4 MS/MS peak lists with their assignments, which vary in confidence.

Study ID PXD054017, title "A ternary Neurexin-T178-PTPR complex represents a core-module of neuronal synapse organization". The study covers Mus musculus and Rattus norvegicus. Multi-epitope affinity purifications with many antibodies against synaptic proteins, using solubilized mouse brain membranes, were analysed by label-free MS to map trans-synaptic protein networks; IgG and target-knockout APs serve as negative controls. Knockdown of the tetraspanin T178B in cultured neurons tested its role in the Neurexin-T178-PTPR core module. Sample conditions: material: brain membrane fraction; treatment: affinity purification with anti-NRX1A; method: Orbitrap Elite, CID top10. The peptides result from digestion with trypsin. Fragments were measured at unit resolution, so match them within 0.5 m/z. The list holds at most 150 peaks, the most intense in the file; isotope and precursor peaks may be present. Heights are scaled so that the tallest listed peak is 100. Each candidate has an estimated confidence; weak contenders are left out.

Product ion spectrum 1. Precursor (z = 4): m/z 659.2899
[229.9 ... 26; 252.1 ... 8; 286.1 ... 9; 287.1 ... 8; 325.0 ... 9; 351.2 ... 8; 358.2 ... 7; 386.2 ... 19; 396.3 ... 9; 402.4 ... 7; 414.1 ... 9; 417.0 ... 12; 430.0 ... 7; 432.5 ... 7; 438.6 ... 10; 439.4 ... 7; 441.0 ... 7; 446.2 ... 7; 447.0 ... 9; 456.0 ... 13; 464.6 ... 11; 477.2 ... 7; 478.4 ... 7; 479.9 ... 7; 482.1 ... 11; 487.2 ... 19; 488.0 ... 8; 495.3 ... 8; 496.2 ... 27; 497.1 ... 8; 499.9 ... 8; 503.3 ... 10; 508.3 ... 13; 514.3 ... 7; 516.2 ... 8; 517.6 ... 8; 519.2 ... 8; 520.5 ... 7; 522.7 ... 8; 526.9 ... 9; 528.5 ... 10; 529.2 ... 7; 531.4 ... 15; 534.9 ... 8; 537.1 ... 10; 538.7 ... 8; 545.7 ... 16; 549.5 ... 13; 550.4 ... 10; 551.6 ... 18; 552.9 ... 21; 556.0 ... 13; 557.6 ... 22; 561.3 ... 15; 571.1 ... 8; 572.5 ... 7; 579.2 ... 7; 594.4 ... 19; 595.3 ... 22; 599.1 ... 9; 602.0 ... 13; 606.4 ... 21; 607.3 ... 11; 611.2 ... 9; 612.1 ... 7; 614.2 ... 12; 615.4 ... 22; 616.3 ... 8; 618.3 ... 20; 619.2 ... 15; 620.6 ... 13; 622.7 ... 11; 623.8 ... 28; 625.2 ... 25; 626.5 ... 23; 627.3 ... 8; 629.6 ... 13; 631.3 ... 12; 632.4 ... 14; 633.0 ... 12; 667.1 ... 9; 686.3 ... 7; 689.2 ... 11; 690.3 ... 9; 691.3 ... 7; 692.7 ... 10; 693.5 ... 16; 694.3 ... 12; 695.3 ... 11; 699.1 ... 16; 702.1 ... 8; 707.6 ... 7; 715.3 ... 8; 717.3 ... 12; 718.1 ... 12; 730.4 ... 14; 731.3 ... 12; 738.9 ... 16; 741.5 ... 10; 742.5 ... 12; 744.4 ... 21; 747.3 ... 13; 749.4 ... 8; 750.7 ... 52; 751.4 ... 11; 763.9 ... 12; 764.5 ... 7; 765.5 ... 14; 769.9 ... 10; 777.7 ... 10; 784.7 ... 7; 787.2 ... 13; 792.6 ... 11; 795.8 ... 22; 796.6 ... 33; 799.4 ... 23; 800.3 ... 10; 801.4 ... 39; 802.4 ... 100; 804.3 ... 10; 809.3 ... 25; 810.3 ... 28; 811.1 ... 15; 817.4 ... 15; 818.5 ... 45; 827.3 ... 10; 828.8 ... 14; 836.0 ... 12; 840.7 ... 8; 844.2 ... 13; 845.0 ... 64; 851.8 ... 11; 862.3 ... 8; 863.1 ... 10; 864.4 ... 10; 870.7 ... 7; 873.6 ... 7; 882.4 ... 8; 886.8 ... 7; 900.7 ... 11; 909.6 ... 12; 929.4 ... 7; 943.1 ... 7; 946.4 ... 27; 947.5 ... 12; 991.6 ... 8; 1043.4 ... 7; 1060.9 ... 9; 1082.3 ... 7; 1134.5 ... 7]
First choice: NDGVKESSESTNTT(ph)IEDEDTKVR
Assignment confidence: very low
Close rivals: NDGVKESSESTNT(ph)TIEDEDTKVR (very low); NDGVKESSEST(ph)NTTIEDEDTKVR (very low); NDGVKESSES(ph)TNTTIEDEDTKVR (very low)
Positional isomers that this scan does not fully resolve.
Neutral mass: 2633.130 Da
Fragment ions (best match): [(802.4, "y21(3+)"), (845.0, "y14(2+)"), (750.7, "y12(2+) or y19(3+)"), (801.4, "y13(2+)"), (946.4, "b9"), (496.2, "b5-H2O or y8(2+)"), (229.9, "b2"), (618.3, "y5"), (386.2, "b4"), (817.4, "b8"), (730.4, "b7 or y6-NH3"), (747.3, "y6"), (909.6, "y15(2+)"), (947.5, "b9 13C"), (503.3, "y4"), (1060.9, "y18(2+)"), (862.3, "y7"), (991.6, "y8"), (402.4, "y3"), (886.8, "b16(2+)"), (514.3, "b5"), (1134.5, "b11")]

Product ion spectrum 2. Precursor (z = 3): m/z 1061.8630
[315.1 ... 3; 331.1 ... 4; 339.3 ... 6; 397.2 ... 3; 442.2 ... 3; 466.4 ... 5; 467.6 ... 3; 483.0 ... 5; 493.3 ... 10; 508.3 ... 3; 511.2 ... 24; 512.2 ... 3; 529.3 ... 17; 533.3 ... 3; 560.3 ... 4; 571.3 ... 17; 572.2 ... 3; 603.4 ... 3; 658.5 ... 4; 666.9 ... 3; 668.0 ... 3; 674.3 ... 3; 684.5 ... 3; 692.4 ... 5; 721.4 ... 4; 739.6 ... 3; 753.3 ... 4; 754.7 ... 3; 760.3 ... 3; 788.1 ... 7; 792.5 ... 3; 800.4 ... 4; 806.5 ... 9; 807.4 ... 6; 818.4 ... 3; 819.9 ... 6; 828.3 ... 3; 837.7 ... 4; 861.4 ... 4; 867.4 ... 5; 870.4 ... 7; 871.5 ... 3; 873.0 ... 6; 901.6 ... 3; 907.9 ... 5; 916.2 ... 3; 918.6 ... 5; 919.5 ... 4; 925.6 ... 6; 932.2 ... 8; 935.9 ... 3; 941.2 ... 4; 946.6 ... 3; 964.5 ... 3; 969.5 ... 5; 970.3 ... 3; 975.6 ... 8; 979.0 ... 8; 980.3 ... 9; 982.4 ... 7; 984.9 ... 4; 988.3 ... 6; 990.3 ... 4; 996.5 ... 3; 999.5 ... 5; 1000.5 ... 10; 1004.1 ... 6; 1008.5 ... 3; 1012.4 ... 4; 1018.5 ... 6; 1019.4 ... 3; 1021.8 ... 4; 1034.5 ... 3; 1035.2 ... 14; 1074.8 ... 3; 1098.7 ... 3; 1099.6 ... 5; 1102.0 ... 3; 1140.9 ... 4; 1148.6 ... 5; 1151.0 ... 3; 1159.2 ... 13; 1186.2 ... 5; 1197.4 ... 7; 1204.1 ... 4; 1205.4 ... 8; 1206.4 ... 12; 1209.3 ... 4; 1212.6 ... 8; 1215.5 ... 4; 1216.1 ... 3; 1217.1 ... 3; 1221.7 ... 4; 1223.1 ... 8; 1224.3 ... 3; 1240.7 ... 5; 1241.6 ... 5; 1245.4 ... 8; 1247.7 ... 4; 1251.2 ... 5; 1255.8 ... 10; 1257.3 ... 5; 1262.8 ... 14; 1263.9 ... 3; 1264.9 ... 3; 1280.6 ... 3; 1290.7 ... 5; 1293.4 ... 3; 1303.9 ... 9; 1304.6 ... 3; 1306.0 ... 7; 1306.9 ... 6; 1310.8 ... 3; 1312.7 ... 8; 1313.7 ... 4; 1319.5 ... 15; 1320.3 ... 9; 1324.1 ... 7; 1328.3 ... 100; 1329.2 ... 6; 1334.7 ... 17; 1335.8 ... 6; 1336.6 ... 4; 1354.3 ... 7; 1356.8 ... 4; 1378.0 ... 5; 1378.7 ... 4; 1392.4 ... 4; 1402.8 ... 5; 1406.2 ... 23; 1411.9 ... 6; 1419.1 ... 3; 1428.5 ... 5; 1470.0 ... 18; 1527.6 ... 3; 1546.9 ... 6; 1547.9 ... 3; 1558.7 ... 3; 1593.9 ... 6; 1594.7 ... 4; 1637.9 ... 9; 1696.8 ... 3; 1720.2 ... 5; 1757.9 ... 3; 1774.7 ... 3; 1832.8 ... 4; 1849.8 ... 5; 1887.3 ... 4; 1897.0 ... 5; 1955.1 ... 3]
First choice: SGSPTVPIKPPC(cam)IPN(deam)GKENFSGGTSLWQNI
Assignment confidence: high
Close rivals: SGSPTVPIKPPC(cam)IPNGKEN(deam)FSGGTSLWQNI (very low)
Positional isomers that this scan does not fully resolve.
Mods: carbamidomethylation on C12 and deamidation on N15 | Mass error: -1.1 ppm | Bonds covered: 14 of 29 | Neutral mass: 3182.567 Da | Order not shown by the fragments: S1-V6, P7-I8, P11-C12, P14-N15, G16-S21, S25-L26, N29-I30
Fragment ions (best match): [(1328.3, "y24(2+)"), (511.2, "b6-H2O"), (1406.2, "b27(2+)"), (1470.0, "b28(2+)"), (1334.7, "b13"), (529.3, "b6"), (1319.5, "y24-H2O(2+) or y24-NH3(2+)"), (1159.2, "y21(2+)"), (1637.9, "y15"), (1303.9, "b26-H2O(2+)"), (980.3, "b28(3+)"), (1212.6, "b24(2+)"), (975.6, "y9"), (1546.9, "b15"), (1335.8, "b13 13C"), (1849.8, "y17"), (918.6, "y8"), (867.4, "b9"), (560.3, "y4"), (1221.7, "b12"), (861.4, "y7"), (919.5, "y8 13C"), (739.6, "b8"), (512.2, "b6-H2O 13C"), (964.5, "b10"), (1547.9, "b15 13C")]

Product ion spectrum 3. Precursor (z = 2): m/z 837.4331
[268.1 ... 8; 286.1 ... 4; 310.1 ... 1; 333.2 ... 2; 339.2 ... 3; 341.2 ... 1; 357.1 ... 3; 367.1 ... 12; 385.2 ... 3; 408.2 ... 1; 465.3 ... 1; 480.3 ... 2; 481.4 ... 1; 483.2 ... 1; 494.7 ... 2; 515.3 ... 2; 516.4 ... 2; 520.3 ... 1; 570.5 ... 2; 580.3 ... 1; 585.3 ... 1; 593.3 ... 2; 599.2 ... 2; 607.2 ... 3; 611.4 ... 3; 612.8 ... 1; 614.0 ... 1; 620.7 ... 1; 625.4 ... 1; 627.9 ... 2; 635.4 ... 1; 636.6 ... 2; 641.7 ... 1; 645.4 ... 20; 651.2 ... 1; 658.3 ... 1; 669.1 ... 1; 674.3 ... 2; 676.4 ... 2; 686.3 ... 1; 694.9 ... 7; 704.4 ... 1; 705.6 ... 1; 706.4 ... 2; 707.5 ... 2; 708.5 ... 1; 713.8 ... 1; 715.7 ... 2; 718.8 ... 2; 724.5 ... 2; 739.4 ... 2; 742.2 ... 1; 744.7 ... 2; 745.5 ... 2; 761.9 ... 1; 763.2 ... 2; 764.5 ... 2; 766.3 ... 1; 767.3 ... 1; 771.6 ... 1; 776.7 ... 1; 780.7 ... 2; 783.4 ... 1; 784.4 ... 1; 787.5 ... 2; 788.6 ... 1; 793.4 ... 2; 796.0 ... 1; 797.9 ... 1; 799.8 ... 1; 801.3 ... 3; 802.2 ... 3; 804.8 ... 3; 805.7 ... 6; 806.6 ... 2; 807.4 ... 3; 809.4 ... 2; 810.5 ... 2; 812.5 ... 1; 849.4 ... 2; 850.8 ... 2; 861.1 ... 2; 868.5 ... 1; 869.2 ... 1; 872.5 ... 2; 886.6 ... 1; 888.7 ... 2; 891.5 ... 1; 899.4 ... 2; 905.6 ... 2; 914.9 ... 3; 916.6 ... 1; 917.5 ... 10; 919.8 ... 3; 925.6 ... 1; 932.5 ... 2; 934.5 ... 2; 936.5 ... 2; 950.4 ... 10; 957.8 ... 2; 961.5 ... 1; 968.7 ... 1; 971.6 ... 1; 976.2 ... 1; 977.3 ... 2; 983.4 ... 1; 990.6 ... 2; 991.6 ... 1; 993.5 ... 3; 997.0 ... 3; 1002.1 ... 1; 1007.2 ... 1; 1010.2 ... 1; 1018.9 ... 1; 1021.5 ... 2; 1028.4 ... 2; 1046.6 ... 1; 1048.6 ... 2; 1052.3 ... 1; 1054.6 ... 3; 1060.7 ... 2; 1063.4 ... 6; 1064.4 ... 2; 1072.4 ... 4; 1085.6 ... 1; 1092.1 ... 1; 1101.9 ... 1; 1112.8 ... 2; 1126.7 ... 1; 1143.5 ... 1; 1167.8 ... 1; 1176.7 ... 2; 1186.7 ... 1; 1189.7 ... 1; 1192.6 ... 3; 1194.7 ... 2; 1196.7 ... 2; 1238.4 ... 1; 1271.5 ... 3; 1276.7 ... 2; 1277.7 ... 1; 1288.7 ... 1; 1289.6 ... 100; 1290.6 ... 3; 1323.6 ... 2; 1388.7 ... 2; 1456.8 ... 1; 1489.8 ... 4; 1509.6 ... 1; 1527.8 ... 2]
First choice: ALTVPELT(-h2o)QQMFDAK
Assignment confidence: moderate
Close rivals: n/a
Neutral mass: 1672.852 Da
Fragment ions: [(1289.6, "y11"), (645.4, "y11(2+)"), (367.1, "b4-H2O"), (917.5, "b9-H2O"), (950.4, "y8"), (268.1, "b3-H2O"), (694.9, "y12(2+)"), (286.1, "b3"), (1489.8, "y13"), (1290.6, "y11 13C"), (357.1, "a4"), (807.4, "b8"), (1192.6, "y10"), (802.2, "y14(2+)"), (385.2, "b4"), (1271.5, "y11-H2O"), (932.5, "y8-H2O"), (480.3, "y4"), (706.4, "b7-H2O"), (1323.6, "b12-H2O")]

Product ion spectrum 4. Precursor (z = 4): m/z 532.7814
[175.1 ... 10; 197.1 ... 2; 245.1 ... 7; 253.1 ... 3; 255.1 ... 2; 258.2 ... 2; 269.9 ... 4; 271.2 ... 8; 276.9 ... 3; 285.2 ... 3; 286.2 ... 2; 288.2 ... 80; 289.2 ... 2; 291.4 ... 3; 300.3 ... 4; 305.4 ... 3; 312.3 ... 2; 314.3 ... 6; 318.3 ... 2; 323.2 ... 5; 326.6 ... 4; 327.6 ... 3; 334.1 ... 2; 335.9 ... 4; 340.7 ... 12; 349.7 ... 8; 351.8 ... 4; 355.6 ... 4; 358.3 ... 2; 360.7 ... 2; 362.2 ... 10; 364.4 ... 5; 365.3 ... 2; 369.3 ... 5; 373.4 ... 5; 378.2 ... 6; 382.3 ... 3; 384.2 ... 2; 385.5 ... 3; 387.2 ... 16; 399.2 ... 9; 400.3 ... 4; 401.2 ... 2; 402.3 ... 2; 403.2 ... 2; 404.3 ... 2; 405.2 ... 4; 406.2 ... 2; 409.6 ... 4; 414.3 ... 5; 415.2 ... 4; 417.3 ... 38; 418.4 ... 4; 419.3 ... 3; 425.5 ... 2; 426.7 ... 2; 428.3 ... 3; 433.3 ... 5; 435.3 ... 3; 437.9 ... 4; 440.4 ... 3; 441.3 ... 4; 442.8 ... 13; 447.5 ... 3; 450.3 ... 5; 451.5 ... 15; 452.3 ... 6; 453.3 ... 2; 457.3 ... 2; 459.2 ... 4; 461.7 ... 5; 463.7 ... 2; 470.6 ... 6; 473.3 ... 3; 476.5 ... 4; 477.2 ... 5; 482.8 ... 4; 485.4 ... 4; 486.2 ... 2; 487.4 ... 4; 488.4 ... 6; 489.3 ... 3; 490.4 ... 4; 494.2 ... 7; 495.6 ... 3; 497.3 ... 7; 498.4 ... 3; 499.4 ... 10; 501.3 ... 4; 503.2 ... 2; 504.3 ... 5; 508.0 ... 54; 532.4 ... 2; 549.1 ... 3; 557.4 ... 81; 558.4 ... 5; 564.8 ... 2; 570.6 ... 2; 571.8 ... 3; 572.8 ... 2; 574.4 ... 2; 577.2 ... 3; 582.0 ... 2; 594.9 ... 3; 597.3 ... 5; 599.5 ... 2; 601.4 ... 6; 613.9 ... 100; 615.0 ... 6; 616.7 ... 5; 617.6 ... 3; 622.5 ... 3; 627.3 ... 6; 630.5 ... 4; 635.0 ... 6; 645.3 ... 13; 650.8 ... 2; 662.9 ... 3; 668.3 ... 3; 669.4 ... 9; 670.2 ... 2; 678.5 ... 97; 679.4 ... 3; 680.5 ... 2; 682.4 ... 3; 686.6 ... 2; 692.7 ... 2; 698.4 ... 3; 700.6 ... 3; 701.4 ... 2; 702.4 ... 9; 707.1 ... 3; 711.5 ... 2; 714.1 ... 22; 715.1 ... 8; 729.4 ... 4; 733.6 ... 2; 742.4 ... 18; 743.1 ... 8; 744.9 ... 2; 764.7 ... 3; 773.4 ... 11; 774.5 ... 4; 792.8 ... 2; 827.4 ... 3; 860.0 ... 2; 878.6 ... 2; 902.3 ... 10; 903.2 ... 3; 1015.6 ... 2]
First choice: (cam)-GHYTEGAELVDAVLDVVRK
Assignment confidence: low
Close rivals: GHYTE(cam)GAELVDAVLDVVRK (very low); GH(cam)YTEGAELVDAVLDVVRK (very low)
Positional isomers that this scan does not fully resolve.
Neutral mass: 2127.096 Da
Fragment ions (best match): [(613.9, "y11(2+)"), (678.5, "y12(2+)"), (557.4, "y10(2+)"), (508.0, "y9(2+)"), (714.1, "y13(2+)"), (742.4, "y14(2+)"), (387.2, "a3 or b7(2+)"), (645.3, "b5"), (773.4, "b7"), (902.3, "b8"), (702.4, "b6"), (669.4, "y12-H2O(2+)"), (774.5, "b7 13C"), (903.2, "b8 13C")]